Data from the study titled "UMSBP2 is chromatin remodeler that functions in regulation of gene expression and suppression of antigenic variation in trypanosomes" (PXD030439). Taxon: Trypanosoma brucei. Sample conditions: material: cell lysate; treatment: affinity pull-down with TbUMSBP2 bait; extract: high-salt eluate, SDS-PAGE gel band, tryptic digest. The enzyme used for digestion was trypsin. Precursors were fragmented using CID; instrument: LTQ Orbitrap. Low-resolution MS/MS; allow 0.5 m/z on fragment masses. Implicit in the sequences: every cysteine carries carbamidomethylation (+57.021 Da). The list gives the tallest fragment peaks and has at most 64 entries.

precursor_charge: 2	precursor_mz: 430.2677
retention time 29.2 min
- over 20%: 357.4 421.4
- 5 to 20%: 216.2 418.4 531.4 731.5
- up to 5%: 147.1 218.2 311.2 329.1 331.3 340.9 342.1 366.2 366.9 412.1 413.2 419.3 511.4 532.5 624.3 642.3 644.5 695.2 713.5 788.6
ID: AGSLLSLAK
Certainty: confident, 99%
Modifications: none
Formula: C38H70N10O12
Calculated mass: 858.5175 Da
Precursor mass error: +3.9 ppm
Explained intensity: 89%
Cleavages seen: 6 of 8
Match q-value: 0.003
From protein: Nucleolar RNA binding protein, putative (Tb09.160.3820, Q38F23)
Location: 358-366
Taxon: Trypanosoma brucei
Observed mass: 858.521 Da
Order taken from the database: A1-G2, A8-K9
Peaks accounted for: 218.2 -> y2; 331.3 -> y3; 418.4 -> y4; 531.4 -> y5; 644.5 -> y6; 731.5 -> y7; 366.2 -> y7++; 216.2 -> b3; 329.1 -> b4; 357.4 -> y7-H2O++; 311.2 -> b4-H2O; 511.4 -> b6-H2O; 421.4 -> precursor-H2O++; 419.3 -> y4 M+1; 532.5 -> y5 M+1